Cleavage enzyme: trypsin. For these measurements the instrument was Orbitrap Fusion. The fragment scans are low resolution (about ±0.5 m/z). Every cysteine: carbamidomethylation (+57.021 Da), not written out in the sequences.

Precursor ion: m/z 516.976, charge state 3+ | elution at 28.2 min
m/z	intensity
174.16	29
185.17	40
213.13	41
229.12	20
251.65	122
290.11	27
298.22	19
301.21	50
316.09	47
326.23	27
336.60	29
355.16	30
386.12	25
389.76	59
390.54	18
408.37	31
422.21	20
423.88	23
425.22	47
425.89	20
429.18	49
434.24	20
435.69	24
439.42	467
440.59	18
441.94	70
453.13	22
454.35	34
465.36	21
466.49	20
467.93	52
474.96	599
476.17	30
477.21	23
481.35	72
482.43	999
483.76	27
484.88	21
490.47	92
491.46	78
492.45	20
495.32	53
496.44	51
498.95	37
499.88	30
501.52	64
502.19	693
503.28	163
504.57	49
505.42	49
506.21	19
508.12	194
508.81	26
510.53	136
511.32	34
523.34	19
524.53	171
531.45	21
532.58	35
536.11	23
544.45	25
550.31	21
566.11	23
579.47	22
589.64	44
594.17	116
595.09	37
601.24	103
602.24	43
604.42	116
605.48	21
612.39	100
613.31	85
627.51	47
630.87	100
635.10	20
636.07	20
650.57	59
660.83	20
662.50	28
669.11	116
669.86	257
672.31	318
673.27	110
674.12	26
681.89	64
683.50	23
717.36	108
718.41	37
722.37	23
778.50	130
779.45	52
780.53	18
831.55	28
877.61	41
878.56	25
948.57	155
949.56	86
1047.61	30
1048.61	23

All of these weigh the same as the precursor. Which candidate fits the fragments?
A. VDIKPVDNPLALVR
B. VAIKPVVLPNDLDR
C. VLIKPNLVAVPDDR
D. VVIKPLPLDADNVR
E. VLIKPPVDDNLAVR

C, which is VLIKPNLVAVPDDR. Matched b and y ion counts: 3 for A, 3 for B, 23 for C, 6 for D and 6 for E.

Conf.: 99%
Assignments: y2 290.11, y4 502.19, y4++ 251.65, y5 601.24, y6 672.31, y7++ 386.12, y11++ 612.39, y12++ 669.11, b2 213.13, b3 326.23, b4 454.35, b7 778.50, b7++ 389.76, b8 877.61, b8++ 439.42, b9 948.57, b9++ 474.96, b10 1047.61, b10++ 524.53, b12++ 630.87, a2 185.17, y4 M+1 503.28, y5 M+1 602.24, y6 M+1 673.27, b7 M+1 779.45, b8 M+1 878.56, b9 M+1 949.56, b10 M+1 1048.61